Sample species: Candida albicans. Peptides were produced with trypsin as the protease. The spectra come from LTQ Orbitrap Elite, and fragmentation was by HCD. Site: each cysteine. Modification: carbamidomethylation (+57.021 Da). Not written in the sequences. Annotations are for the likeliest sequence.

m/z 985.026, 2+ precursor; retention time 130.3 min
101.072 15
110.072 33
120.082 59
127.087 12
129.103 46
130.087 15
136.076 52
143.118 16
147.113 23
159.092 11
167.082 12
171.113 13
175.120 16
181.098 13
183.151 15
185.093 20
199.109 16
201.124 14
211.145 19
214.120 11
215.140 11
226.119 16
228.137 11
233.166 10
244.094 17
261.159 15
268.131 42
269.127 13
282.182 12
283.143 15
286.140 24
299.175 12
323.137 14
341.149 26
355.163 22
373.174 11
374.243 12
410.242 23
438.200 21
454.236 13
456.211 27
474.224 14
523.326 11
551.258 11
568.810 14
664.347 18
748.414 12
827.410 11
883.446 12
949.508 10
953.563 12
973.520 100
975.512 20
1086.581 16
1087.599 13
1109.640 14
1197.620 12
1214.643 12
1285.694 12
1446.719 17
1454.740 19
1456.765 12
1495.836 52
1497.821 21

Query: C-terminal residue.
K, lysine.

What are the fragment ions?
[(147.113, "y1 +K"), (973.520, "y9"), (1086.581, "y10 +I"), (1214.643, "y11 +Q"), (1285.694, "y12 +A"), (1495.836, "y14 +PL"), (748.414, "y14²⁺"), (185.093, "b2 +PS"), (286.140, "b3 +T"), (373.174, "b4 +S"), (474.224, "b5 +T"), (883.446, "b9"), (129.103, "y1-H2O"), (130.087, "y1-NH3"), (1197.620, "y11-NH3"), (167.082, "b2-H2O"), (268.131, "b3-H2O"), (355.163, "b4-H2O"), (456.211, "b5-H2O"), (171.113, "internal TP-CO"), (181.098, "internal TP-H2O"), (183.151, "internal PL-CO"), (199.109, "internal TP"), (211.145, "internal PL"), (226.119, "internal PGA"), (282.182, "internal PLA"), (410.242, "internal PLAQ"), (523.326, "internal PLAQI"), (551.258, "internal PGATSH"), (101.072, "imm(Q)"), (110.072, "imm(H)"), (136.076, "imm(Y)")]

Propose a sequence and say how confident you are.
PSTSTPLAQIPGATSHLYK 99%

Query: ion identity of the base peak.
Peak at m/z 973.520, assigned y9: the last 9 residues (PGATSHLYK), charge 1+.

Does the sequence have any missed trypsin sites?
None present.